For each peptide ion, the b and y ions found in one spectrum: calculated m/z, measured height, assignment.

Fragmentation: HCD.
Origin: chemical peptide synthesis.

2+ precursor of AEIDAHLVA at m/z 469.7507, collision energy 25
[189.12, 7] <y2>
[201.09, 100] <b2>
[302.21, 1] <y3>
[314.17, 6] <b3>
[319.15, 3] <b6++>
[369.71, 15] <y7++>
[375.69, 16] <b7++>
[425.23, 6] <b8++>
[429.20, 1] <b4>
[434.23, 1] <y8++>
[439.27, 6] <y4>
[510.30, 15] <y5>
[625.33, 42] <y6>
[637.29, 10] <b6>
[738.41, 98] <y7>
[750.38, 28] <b7>
[849.45, 15] <b8>
[867.46, 8] <y8>

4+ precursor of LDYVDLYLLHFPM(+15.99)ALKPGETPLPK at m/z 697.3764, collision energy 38
[147.11, 18] <y1>
[229.12, 45] <b2>
[244.17, 100] <y2>
[392.18, 33] <b3>
[419.74, 11] <y8++>
[454.30, 18] <y4>
[491.25, 8] <b4>
[555.35, 6] <y5>
[560.30, 5] <y15+++>
[606.28, 4] <b5>
[649.36, 4] <y12++>
[697.89, 38] <y13++>
[741.41, 9] <y7>
[771.42, 13] <y14++>
[838.47, 72] <y8>
[839.95, 10] <y15++>
[896.49, 8] <y16++>
[953.04, 6] <y17++>
[966.56, 14] <y9>
[1394.77, 14] <y13>

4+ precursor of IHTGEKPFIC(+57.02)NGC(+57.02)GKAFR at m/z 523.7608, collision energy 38
[175.12, 45] <y1>
[251.15, 100] <b2>
[261.16, 8] <y4++>
[322.19, 18] <y2>
[352.20, 15] <b3>
[393.22, 62] <y3>
[398.20, 7] <y7++>
[409.22, 10] <b4>
[455.22, 10] <y8++>
[455.74, 18] <b8++>
[476.23, 16] <y12+++>
[521.32, 8] <y4>
[535.24, 36] <y9++>
[538.26, 6] <b5>
[578.34, 47] <y5>
[591.78, 29] <y10++>
[614.63, 7] <y16+++>
[665.31, 12] <y11++>
[713.84, 34] <y12++>
[738.37, 20] <y6>
[777.89, 6] <y13++>
[795.39, 34] <y7>
[909.44, 30] <y8>
[1069.47, 45] <y9>
[1182.55, 12] <y10>

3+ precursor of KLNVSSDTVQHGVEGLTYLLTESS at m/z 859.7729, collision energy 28
[106.05, 9] <y1>
[193.08, 30] <y2>
[242.19, 2] <b2>
[322.12, 10] <y3>
[423.17, 16] <y4>
[455.30, 5] <b4>
[536.26, 10] <y5>
[605.31, 3] <b11++>
[633.83, 5] <b12++>
[649.34, 5] <y6>
[683.36, 9] <b13++>
[744.39, 6] <b7>
[747.88, 12] <b14++>
[776.39, 10] <b15++>
[832.93, 30] <b16++>
[845.44, 3] <b8>
[883.46, 52] <b17++>
[964.99, 100] <b18++>
[1021.53, 100] <b19++>
[1072.56, 6] <b10>
[1078.07, 42] <b20++>
[1128.60, 11] <b21++>
[1193.12, 6] <b22++>